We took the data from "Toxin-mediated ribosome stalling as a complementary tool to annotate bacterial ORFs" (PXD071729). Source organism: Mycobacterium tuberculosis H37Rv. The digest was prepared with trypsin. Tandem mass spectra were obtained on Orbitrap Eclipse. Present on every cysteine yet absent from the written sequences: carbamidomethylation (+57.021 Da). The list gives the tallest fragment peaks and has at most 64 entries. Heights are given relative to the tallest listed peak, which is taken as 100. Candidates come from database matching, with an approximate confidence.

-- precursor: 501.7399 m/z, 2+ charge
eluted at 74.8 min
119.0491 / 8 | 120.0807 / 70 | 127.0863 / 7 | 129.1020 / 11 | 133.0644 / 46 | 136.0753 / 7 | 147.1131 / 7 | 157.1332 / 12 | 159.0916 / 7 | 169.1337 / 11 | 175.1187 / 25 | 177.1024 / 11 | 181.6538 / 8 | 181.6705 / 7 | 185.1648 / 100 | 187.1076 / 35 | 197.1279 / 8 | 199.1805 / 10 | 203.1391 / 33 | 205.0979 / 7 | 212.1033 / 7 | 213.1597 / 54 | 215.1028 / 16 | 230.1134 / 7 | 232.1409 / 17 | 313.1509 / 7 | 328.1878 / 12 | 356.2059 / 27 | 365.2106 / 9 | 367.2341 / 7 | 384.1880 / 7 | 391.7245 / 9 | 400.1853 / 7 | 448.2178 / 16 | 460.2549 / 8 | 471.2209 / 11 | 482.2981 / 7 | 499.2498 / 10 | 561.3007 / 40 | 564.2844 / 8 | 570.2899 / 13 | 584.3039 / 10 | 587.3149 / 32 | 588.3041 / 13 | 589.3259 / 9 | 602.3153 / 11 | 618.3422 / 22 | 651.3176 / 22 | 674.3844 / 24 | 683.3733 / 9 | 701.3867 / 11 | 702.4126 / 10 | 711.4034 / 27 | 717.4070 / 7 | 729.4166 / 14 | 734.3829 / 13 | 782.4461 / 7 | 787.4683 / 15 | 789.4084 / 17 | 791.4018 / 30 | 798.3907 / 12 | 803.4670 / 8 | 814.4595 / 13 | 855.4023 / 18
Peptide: FGFSEIM[+15.9949]R, 99%
Modified residues: oxidation on M7; Elemental formula: C45H67N11O13S; Intensity explained: 20%; Bonds covered: 5 of 7; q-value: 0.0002; From protein: DNA-directed RNA polymerase subunit beta (rpoB, P9WGY9); Position in protein: 252-259; Observed mass: 1001.465 Da; Order not fixed by the main ion series: E5-M7
Annotated peaks: imm. F (120.0807); y1 (175.1187); a2 (177.1024); b2 (205.0979); y4 (564.2844); y5-64 (587.3149); y5 (651.3176); y6-64 (734.3829); y6 (798.3907); y7 (855.4023)
Looks chimeric with: DVLLLTDGR, 2+, precursor 501.28. Ions: b2 (215.1028); y2 (232.1409); b3 (328.1878); y4 (448.2178); y5 (561.3007); y6 (674.3844); y7 (787.4683)